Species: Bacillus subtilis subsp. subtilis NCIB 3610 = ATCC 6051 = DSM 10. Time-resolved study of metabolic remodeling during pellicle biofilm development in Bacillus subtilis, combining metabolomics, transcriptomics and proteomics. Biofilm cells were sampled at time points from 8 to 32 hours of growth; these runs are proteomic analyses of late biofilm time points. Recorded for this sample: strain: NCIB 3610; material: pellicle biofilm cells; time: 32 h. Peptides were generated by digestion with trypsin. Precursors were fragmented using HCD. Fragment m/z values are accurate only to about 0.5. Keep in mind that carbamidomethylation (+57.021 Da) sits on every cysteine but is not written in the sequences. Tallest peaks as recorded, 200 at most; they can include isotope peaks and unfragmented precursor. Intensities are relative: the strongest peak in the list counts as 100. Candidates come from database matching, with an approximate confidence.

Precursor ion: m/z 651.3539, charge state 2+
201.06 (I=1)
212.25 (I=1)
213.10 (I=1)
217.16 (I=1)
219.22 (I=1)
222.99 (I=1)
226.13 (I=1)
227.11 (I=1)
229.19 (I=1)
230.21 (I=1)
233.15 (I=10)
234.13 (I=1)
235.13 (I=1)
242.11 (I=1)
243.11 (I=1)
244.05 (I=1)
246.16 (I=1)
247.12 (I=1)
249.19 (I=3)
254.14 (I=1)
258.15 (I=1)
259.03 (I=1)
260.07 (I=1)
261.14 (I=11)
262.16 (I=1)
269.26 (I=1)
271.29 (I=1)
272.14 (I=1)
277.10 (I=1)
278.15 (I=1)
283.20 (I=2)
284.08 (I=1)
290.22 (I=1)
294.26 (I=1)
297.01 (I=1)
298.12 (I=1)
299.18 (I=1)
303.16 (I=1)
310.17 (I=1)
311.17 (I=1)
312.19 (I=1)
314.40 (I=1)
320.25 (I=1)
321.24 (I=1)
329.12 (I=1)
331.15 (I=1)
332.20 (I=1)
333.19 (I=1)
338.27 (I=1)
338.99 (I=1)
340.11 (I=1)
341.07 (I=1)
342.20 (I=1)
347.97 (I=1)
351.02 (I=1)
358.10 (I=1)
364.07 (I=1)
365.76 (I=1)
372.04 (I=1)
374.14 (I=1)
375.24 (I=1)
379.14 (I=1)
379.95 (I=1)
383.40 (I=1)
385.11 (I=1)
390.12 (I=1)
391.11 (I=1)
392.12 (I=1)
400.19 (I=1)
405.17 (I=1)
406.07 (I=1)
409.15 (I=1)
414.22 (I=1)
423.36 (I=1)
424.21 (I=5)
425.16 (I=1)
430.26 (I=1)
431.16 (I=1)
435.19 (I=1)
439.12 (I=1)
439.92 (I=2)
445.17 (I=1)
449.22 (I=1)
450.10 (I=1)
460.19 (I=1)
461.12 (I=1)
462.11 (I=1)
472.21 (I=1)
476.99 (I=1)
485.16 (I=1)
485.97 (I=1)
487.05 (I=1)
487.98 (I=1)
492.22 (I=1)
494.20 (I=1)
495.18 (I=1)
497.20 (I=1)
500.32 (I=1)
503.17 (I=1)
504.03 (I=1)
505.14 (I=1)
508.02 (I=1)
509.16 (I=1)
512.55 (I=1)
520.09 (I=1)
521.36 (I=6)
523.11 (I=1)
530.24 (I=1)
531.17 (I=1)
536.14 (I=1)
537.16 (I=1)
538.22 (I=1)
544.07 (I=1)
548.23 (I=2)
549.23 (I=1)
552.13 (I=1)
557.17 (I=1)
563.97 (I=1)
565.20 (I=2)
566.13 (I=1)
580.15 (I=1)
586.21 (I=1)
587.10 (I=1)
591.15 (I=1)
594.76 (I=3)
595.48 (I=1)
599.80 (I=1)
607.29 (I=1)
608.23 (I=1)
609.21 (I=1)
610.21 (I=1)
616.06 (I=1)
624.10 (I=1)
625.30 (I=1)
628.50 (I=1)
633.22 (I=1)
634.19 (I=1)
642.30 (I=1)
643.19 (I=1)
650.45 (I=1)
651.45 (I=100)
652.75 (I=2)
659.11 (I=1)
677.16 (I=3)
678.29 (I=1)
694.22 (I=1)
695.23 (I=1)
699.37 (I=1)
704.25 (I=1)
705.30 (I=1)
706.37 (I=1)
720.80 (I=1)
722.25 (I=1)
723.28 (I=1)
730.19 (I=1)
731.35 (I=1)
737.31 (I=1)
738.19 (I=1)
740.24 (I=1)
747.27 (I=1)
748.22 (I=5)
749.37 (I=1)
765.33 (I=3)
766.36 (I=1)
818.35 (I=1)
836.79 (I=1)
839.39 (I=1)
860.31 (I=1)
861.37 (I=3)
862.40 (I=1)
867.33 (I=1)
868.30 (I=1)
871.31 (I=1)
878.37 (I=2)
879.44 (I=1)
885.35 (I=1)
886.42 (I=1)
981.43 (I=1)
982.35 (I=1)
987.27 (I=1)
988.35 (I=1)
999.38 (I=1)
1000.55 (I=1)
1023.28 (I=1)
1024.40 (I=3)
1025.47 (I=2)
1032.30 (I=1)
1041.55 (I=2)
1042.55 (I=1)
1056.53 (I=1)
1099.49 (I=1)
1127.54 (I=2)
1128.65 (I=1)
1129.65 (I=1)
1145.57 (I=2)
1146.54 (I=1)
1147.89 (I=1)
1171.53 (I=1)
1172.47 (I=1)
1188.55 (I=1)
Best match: LFYLAEAYRR 99%
PTMs: none | Formula: C62H92N16O15 | Theoretical neutral mass: 1300.6928 Da | Intensity explained: 26% | Bonds covered: 9 of 9 | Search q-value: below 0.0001
Fragment assignments: 261.14 is b2, 233.15 is a2, 521.36 is y8 2+, 424.21 is b3, 765.33 is y6, 861.37 is y7-NH3, 594.76 is y9 2+, 565.20 is y4, 439.92 is y7 2+, 878.37 is y7, 1041.55 is y8, 1127.54 is b9, 548.23 is y4-NH3, 1128.65 is b9 13C, 694.22 is y5, 383.40 is y6 2+, 1171.53 is y9-NH3, 425.16 is b3 13C, 642.30 is precursor-H2O 2+, 766.36 is y6 13C, 1042.55 is y8 13C, 862.40 is y7-NH3 13C, 494.20 is y3, 566.13 is y4 13C, 879.44 is y7 13C, 1188.55 is y9, 695.23 is y5 13C, 549.23 is y4-NH3 13C, 331.15 is y2, 243.11 is b2-H2O, 1172.47 is y9-NH3 13C, 608.23 is b5, 737.31 is b6